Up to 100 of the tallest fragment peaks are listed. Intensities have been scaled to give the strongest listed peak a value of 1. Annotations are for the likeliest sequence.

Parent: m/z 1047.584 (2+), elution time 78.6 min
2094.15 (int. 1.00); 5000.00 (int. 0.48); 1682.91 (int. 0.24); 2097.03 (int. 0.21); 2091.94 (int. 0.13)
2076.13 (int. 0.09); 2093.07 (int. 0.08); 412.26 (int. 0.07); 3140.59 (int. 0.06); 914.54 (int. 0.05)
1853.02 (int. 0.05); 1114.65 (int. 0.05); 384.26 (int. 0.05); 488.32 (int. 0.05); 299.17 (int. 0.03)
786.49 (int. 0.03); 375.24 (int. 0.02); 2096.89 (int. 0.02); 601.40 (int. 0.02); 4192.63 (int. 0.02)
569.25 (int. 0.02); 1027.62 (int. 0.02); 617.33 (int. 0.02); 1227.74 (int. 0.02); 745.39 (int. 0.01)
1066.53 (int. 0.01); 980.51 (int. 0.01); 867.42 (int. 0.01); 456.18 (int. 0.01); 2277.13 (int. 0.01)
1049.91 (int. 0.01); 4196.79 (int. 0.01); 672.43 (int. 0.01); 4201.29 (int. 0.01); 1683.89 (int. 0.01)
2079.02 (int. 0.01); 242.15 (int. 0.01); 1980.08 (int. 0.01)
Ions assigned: 242.15 = b2 | 299.17 = b3 | 375.24 = y3 | 384.26 = a4 | 412.26 = b4 | 488.32 = y4 | 569.25 = int PNDEL | 601.40 = y5 | 672.43 = y6 | 786.49 = y7 | 867.42 = b8 | 914.54 = y8 | 980.51 = b9 | 1027.62 = y9 | 1114.65 = y10 | 1227.74 = y11 | 1682.91 = y15 | 1853.02 = y17 | 2094.15 = precursor
Best candidate: LQGLPNDELSIQNAIIVTR (very strong)
Calculated mass: 2093.1481 Da
Explained intensity: 59%
Bond coverage: 12 of 18
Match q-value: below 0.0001
Measured neutral mass: 2093.153 Da

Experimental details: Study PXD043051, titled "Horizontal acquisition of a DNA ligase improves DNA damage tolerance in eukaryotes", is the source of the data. Species of origin: Adineta vaga. Conditions of this sample: material: whole animal soluble protein extract. enzyme=trypsin. The spectra were recorded on timsTOF Pro.